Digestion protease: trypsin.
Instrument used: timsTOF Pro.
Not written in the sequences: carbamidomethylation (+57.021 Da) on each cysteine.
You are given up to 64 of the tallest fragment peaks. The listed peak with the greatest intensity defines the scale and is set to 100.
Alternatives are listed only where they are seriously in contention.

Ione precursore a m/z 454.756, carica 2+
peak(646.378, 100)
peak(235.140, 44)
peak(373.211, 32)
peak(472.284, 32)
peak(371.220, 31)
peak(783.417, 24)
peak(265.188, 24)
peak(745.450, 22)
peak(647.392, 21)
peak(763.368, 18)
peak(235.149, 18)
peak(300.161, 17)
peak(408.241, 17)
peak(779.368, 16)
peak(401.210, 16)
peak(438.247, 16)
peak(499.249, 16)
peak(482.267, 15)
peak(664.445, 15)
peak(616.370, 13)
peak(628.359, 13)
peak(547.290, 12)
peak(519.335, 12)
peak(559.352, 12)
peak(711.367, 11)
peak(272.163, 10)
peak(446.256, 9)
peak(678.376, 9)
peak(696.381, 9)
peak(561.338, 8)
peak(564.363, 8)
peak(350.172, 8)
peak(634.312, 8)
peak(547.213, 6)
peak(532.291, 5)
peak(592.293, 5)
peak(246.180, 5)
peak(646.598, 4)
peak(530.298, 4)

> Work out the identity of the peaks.
246.180  y2
446.256  y4
559.352  y5
646.378  y6
745.450  y7
350.172  b3
628.359  y6-H2O
235.140  a2
272.163  int(SLA)

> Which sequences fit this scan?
{"YVSLAEVK": 0.99}

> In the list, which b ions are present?
b3.